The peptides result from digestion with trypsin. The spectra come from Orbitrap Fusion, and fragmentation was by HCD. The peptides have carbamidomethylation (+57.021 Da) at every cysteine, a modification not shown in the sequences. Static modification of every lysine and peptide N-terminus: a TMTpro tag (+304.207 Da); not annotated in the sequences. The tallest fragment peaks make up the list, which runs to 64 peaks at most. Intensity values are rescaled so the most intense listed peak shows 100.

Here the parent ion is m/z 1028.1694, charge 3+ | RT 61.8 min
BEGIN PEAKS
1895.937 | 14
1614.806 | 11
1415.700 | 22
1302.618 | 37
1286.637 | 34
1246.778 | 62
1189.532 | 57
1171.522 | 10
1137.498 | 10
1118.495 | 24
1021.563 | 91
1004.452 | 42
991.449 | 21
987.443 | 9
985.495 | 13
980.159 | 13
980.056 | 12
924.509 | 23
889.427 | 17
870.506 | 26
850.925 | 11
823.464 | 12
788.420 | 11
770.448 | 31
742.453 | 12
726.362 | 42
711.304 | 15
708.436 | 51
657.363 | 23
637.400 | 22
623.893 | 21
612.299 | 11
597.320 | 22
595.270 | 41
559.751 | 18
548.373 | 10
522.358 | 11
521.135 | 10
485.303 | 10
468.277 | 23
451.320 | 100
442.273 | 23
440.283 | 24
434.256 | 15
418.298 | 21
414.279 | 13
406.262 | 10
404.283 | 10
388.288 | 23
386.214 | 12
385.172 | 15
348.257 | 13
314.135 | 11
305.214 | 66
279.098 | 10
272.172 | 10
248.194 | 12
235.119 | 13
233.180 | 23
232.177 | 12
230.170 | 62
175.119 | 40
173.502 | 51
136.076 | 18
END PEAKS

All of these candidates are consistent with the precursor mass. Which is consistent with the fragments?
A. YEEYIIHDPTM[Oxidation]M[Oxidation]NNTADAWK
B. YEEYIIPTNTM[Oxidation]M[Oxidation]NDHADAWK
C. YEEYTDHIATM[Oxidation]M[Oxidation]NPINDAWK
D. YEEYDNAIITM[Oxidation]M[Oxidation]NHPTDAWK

D, that is, YEEYDNAIITM[Oxidation]M[Oxidation]NHPTDAWK. Matches among the b and y ions: 9 for A, 8 for B, 8 for C and 15 for D.

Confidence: fairly high
What each peak is: imm(Y) (136.076) | internal-HP (235.119) | internal-YD (279.098) | whole tag (305.214) | internal-PTD (314.135) | internal-PTDA (385.172) | a1 (440.283) | y1 (451.320) | b1 (468.277) | b2 (597.320) | y2 (637.400) | y3 (708.436) | b3 (726.362) | y4 (823.464) | b4 (889.427) | y5 (924.509) | b5 (1004.452) | y6 (1021.563) | b6 (1118.495) | b7-H2O (1171.522) | b7 (1189.532) | b8 (1302.618) | b9 (1415.700)